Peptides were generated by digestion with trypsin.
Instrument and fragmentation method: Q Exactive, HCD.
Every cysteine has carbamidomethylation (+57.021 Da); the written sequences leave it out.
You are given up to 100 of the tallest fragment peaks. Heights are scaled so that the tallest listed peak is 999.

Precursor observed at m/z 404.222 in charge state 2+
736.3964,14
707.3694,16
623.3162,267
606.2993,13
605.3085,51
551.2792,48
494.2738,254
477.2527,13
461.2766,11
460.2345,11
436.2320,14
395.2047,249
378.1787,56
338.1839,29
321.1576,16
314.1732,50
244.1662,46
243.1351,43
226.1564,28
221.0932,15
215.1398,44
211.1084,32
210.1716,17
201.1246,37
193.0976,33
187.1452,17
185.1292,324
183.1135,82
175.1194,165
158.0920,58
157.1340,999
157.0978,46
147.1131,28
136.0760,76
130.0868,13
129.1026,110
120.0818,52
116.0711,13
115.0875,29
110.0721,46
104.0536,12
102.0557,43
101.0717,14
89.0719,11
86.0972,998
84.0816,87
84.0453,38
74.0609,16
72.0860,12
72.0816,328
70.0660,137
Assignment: ALEVGYR
Chance of being right: 0.99
Elemental formula: C36H58N10O11
Theoretical neutral mass: 806.4287 Da
Bond coverage: 6 of 6
Stretches of unproven order: none
Peaks accounted for: y1 +R (175.1194), y2 +Y (338.1839), y3 +G (395.2047), y4 +V (494.2738), y5 +E (623.3162), y6 +L (736.3964), b2 +AL (185.1292), b3 +E (314.1732), y1-NH3 (158.0920), y2-NH3 (321.1576), y3-NH3 (378.1787), y5-H2O (605.3085), a2 (157.1340), internal-VG-CO (129.1026), internal-VG (157.0978), internal-GY-CO (193.0976), internal-LE-CO (215.1398), internal-GY (221.0932), internal-LE (243.1351), imm. V (72.0816), imm. E-H2O (84.0453), imm. L/I (86.0972), imm. E (102.0557), imm. Y (136.0760)